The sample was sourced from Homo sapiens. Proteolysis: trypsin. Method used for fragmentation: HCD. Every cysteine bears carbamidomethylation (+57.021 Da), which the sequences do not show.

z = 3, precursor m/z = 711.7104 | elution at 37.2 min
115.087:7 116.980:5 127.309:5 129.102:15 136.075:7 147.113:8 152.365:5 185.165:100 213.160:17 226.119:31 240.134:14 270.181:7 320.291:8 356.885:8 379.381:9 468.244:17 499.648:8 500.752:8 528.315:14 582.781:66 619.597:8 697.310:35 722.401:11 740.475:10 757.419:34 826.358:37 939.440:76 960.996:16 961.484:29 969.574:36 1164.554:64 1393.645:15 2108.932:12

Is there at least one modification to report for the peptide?
None to report.

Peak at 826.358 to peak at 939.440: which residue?
It works out to 113.082, which fits leucine or isoleucine (L/I) (residue mass 113.084).

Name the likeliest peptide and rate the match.
VLGTQKLTQPQLENDSYAK - confident, 99%

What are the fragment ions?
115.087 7 ?
116.980 5 ?
127.309 5 ?
129.102 15 y1-H2O
136.075 7 Y immonium
147.113 8 y1
152.365 5 ?
185.165 100 a2
213.160 17 b2
226.119 31 internal QP
240.134 14 ?
270.181 7 b3
320.291 8 ?
356.885 8 ?
379.381 9 ?
468.244 17 y4
499.648 8 ?
500.752 8 ?
528.315 14 ?
582.781 66 y10++
619.597 8 ?
697.310 35 y6
722.401 11 ?
740.475 10 b7
757.419 34 ?
826.358 37 y7
939.440 76 y8
960.996 16 y17++
961.484 29 ?
969.574 36 b9
1164.554 64 y10
1393.645 15 y12
2108.932 12 ?

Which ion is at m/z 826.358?
The ion at m/z 826.358 is y7, corresponding to the last 7 residues (ENDSYAK), charge 1+.